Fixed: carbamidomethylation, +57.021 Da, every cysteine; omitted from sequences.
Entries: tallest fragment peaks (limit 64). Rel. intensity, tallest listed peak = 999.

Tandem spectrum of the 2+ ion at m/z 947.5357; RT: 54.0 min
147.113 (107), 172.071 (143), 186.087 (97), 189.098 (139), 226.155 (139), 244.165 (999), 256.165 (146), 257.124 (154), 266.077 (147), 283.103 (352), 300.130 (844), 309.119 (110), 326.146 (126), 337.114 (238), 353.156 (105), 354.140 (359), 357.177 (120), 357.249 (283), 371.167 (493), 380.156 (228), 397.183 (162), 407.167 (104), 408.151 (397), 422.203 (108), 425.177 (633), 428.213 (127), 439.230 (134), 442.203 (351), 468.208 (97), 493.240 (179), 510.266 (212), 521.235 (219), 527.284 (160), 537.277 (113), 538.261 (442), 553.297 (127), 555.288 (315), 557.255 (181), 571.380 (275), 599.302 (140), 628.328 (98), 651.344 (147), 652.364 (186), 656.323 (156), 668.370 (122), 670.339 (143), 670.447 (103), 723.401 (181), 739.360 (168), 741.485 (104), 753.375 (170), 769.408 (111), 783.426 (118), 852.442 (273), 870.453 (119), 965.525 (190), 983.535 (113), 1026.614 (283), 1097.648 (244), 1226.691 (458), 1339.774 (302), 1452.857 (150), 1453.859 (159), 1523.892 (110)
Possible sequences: {"NGQAALIEAGEVAVTIIPK": "near certain, 99%"}
PTMs: none; Formula: C84H144N22O27; Calculated mass: 1893.0571 Da; Explained intensity: 62%; Cleavages seen: 14 of 18; Neutral mass: 1893.057 Da
Fragment annotation:
- y1, 147.113
- y2, 244.165
- y3, 357.249
- y5, 571.380
- y6, 670.447
- y7, 741.485
- y10, 1026.614
- y11, 1097.648
- y12, 1226.691
- y13, 1339.774
- y14, 1452.857
- y15, 1523.892
- b2, 172.071
- b3, 300.130
- b4, 371.167
- b5, 442.203
- b6, 555.288
- b7, 668.370
- y2-H2O, 226.155
- b3-NH3, 283.103
- b4-H2O, 353.156
- b4-NH3, 354.140
- b5-NH3, 425.177
- b6-H2O, 537.277
- b6-NH3, 538.261
- b7-NH3, 651.344
- GQ internal, 186.087
- AAL internal, 256.165
- GQA internal, 257.124
- AGEV internal, 357.177
- y14 iso1, 1453.859

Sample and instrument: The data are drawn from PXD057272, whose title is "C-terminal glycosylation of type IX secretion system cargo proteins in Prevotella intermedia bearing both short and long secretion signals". organism=Prevotella intermedia ATCC 25611 = DSM 20706. Sample details: strain: ATCC 25611; medium: brain-heart infusion and tryptic soy broth with hemin, vitamin K and cysteine; time: 24 h growth. Digestion enzyme: trypsin. Data acquired on Orbitrap Fusion Lumos.